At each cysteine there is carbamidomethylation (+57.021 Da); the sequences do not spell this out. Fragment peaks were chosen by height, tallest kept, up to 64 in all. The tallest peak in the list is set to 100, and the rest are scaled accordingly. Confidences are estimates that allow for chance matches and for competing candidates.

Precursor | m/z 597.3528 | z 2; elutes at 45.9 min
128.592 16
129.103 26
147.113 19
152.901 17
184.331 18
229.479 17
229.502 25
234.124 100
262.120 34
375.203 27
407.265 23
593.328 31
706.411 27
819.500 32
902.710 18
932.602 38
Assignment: NFIIIADLFK
Probability correct: 0.99
Modified residues: none; Calculated monoisotopic mass: 1192.6856 Da; Precursor error: +4.6 ppm; Intensity explained: 68%; Bond coverage: 6 of 9; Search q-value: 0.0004; Order taken from the database: N1-F2, A6-D7, L8-F9
Peak assignments:
a2	234.12
b2	262.12
y7	819.50
y5	593.33
y6	706.41
b3	375.20
y1-18	129.10
y3	407.27
y1	147.11

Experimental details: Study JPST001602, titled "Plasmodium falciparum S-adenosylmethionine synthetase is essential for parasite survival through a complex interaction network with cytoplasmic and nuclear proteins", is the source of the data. Recorded for this sample: organism: Plasmodium falciparum; strain: NF54; extract: streptavidin pull-down of biotinylated proteins; method: nanoLC-MS/MS Orbitrap Exploris 480 DDA positive mode. Protease: trypsin. Fragmented by HCD.